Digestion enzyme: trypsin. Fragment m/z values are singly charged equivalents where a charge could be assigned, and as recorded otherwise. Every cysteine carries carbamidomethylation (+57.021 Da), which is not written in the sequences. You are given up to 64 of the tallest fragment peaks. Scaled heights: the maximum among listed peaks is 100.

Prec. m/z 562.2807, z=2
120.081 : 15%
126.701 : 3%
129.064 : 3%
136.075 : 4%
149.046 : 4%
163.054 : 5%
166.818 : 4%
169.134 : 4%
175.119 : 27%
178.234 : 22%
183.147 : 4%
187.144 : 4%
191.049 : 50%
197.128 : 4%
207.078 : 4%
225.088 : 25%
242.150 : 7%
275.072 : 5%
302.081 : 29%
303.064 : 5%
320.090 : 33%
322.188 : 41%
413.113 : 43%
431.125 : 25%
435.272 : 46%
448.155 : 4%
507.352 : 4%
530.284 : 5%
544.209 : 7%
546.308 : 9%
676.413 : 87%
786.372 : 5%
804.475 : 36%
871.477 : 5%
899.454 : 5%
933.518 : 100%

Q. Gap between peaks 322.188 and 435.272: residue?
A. The gap is 113.084, which matches leucine or isoleucine (L/I), residue mass 113.084.

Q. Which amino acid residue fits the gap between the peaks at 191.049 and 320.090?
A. Gap 129.041: glutamate (E), residue mass 129.043.

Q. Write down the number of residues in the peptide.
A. The peptide has 8 residues.

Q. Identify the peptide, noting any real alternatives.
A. (+43.01)-M(+15.99)EQLQLFR
Assignment confidence: strong
Close rivals: none

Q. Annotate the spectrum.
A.
imm(F): 120.081
a1: 163.054
y1: 175.119
b1: 191.049
int. QL: 242.150
b2-H2O: 302.081
b2: 320.090
y2: 322.188
b3-NH3: 431.125
y3: 435.272
b3: 448.155
parent-CH4SO²⁺: 530.284
b4-NH3: 544.209
y4-NH3: 546.308
y5: 676.413
y6: 804.475
y7: 933.518

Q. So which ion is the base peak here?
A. The ion observed at m/z 933.518 is y7. It represents the last 7 residues (EQLQLFR), charge 1+.